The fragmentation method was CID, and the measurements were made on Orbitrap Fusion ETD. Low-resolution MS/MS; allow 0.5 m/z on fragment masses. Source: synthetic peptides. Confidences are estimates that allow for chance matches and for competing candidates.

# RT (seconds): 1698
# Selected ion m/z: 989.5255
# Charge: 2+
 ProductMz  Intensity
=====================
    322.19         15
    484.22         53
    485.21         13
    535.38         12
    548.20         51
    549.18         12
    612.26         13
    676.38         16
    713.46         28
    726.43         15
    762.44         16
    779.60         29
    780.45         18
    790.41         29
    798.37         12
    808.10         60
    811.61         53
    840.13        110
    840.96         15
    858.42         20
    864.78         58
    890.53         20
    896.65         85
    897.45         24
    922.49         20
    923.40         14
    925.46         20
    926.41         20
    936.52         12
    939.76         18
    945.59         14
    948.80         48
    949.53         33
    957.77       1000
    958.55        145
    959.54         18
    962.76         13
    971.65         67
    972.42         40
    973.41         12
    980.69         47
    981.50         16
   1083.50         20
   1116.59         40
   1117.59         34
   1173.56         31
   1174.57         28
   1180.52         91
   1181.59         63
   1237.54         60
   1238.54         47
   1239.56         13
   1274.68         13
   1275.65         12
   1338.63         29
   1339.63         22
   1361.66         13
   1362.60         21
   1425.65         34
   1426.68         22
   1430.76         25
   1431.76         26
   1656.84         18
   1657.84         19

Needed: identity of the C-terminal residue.
R, arginine.

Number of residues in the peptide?
19 amino acid residues.

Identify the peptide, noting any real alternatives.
{"SVLGPVSTGPPPVNKPEM(ox)R": "99%"}

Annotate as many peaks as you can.
840.13 y16(2+), 1180.52 y10, 896.65 y17(2+), 1181.59 y10 13C, 1237.54 y11, 811.61 y15(2+), 548.20 y4, 1238.54 y11 13C, 980.69 precursor-18(2+), 1425.65 y13, 790.41 y6, 1338.63 y12, 1431.76 b15 13C, 1430.76 b15, 1339.63 y12 13C, 1426.68 y13 13C, 1657.84 b17 13C, 1656.84 b17, 549.18 y4 13C, 798.37 b9

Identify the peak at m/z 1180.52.
Peak at m/z 1180.52, assigned y10: the last 10 residues (PPPVNKPEMR), charge 1+.

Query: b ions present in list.
b9, b15 and b17.

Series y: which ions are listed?
y4, y6, y10, y11, y12, y13, y15, y16 and y17.